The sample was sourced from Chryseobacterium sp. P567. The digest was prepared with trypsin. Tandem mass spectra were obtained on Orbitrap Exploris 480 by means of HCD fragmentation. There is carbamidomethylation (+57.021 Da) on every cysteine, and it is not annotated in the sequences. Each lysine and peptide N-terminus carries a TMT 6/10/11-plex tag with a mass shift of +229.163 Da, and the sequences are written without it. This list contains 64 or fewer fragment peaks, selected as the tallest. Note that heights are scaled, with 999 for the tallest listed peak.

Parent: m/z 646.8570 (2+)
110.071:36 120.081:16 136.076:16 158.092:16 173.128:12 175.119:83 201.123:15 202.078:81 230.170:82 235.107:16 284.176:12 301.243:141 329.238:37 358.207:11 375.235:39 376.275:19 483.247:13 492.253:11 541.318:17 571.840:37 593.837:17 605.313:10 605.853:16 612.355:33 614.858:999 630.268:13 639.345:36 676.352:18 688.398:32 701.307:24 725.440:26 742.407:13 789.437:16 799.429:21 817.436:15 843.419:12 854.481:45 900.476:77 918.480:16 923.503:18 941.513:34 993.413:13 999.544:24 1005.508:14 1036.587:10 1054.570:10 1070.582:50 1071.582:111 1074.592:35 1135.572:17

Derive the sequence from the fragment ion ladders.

The precursor, m/z 646.8570 with charge state 2+, has neutral mass 1291.699 Da.

y series, read from the C-terminus, beginning at water plus a proton (19.018):
y1 175.119: +156.101 = R
y3 375.235: +200.116 = a gap that fits L/I + S, or T + V (order open)
y ion 688.398: +313.163 = an unassigned stretch
y ion 817.436: +129.038 = E
Subtracting the last y ion from MH+: 475.27 = a gap that fits M(+15.99) + V, after taking off the terminal +229.16 (order open)

Reading from the N-terminal end, the b series starts at a proton (1.007):
b1 329.238: +328.231 = V with the terminal +229.16
b3 605.313: +276.075 = a gap that fits E + M(+15.99) (order open)
b4 676.352: +71.039 = A
b5 789.437: +113.085 = L/I
b6 918.480: +129.043 = E
b7 1005.508: +87.028 = S
Going from the last b ion to the whole peptide (MH+ minus water): 269.19 = a gap that fits L/I + R (order open)

Given the precursor mass, the b ion at 329.238 and the y ion at 817.436 break bonds that are 147.04 apart: M(+15.99)
Given the precursor mass, the b ion at 1005.508 and the y ion at 175.119 break bonds that are 113.09 apart: L/I

Sequence matched: VM[Oxidation]EALESIR (theoretical mass 1291.701 Da). The masses do not tell L from I, so that choice is not read from the ladders.

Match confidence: secure
Peak assignments:
- 175.12: y1
- 375.24: y3
- 688.40: y6
- 817.44: y7
- 329.24: b1
- 605.31: b3
- 676.35: b4
- 789.44: b5
- 918.48: b6
- 1005.51: b7
- 158.09: y1-NH3
- 358.21: y3-NH3
- 799.43: y7-H2O
- 541.32: b3-CH4SO
- 612.36: b4-CH4SO
- 725.44: b5-CH4SO
- 854.48: b6-CH4SO
- 900.48: b6-H2O
- 941.51: b7-CH4SO
- 301.24: a1
- 614.86: precursor-CH4SO++
- 230.17: intact tag